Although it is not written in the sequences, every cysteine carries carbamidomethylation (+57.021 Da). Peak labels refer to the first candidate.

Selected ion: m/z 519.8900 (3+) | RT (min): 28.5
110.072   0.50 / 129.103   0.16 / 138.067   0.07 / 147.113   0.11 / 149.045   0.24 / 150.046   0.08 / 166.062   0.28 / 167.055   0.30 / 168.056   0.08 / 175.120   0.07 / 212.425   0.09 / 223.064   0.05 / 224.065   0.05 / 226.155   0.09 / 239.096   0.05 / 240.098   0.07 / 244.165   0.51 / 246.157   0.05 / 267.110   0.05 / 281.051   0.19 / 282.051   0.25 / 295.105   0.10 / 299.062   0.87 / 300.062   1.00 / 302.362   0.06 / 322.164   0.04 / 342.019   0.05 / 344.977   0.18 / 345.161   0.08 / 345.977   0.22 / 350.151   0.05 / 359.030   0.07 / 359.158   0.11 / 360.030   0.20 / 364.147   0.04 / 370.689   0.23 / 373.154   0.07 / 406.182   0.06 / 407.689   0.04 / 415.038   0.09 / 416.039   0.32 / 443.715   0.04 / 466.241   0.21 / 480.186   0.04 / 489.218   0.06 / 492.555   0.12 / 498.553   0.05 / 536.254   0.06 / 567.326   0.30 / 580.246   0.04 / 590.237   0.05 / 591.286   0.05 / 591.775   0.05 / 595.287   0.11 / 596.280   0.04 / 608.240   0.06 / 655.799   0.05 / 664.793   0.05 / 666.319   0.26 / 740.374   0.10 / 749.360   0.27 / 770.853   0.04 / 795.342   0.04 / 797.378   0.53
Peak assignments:
175.120	y1+
246.157	y2+
466.241	y4+
595.287	y5+
666.319	y6+
166.062	b1+
295.105	b2+
480.186	b4+
608.240	b6+
373.154	b7++
749.360	y7-CH4SO+
795.342	y7-H2O+
590.237	b6-H2O+
364.147	b7-H2O++
138.067	a1+
267.110	a2+
580.246	a6+
110.072	immonium H
Proposed sequence: [Formyl]-HEQGAGHM[Oxidation]AEGYAR
Confidence: favoured, 80%
Observed mass: 1556.648 Da

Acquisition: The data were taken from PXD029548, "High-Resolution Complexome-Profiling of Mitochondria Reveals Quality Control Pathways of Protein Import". The biological source of the sample is Saccharomyces cerevisiae. Sample details: material: isolated mitochondria; extract: digitonin-solubilised protein complexes, blue native gel slice; fraction: gel slice 113. The peptides come from proteins digested with trypsin. Measurements were performed with Orbitrap Exploris 480 as the instrument.